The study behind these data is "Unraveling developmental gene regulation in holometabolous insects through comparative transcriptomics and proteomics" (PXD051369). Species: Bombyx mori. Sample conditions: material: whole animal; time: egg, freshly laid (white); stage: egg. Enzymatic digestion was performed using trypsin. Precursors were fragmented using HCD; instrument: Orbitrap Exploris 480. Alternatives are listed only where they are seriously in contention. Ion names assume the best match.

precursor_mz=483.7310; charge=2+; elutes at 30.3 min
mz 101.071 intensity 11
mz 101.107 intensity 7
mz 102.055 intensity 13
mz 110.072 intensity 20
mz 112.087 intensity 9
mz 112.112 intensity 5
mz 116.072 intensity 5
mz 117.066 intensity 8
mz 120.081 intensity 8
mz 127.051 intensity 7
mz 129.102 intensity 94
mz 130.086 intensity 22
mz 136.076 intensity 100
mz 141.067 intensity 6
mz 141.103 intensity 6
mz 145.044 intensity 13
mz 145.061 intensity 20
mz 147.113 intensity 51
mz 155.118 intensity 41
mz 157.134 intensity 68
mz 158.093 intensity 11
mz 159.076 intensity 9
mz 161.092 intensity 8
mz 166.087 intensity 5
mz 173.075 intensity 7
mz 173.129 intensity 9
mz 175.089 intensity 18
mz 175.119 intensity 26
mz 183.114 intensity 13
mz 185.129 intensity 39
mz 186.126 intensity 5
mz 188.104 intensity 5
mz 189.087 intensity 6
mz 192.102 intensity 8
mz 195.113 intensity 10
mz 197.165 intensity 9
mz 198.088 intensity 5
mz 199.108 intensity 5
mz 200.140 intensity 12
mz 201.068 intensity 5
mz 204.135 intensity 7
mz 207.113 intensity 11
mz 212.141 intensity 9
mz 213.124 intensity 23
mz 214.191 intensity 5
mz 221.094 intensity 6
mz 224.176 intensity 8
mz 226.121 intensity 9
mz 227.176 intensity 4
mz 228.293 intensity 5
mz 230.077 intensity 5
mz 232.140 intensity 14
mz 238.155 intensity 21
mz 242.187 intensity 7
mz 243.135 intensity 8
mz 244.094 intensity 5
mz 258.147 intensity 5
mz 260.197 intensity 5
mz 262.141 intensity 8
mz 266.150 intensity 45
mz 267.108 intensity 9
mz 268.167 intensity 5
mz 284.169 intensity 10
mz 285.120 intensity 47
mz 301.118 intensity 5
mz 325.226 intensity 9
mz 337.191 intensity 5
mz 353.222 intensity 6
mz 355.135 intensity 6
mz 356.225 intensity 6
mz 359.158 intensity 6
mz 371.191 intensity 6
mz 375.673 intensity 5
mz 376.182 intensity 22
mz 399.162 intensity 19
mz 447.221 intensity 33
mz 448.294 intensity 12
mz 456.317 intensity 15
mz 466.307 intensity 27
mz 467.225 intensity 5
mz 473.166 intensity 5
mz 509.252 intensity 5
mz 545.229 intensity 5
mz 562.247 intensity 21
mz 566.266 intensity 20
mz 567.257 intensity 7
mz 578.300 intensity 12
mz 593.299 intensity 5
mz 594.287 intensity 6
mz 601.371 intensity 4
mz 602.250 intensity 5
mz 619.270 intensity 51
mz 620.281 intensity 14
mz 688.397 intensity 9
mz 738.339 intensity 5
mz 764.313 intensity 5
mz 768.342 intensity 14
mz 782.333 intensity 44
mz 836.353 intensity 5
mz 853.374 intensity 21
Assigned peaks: y1+ (147.11); y2+ (262.14); y3+ (376.18); y4+ (447.22); y5+ (562.25); y6+ (619.27); y7+ (782.33); y8+ (853.37); b2+ (185.13); y1-H2O+ (129.10); y1-NH3+ (130.09); y3-NH3+ (359.16); a2+ (157.13); int. GDA (244.09); imm(K) (101.11); imm(Y) (136.08)
Candidates: {"IAYGDANDK": "confident, 99%"}
PTMs: none | Theoretical neutral mass: 965.4454 Da | Error: +2.1 ppm | Backbone bonds with an ion: 8 of 8 | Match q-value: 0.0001 | Residues whose order the peaks leave open: none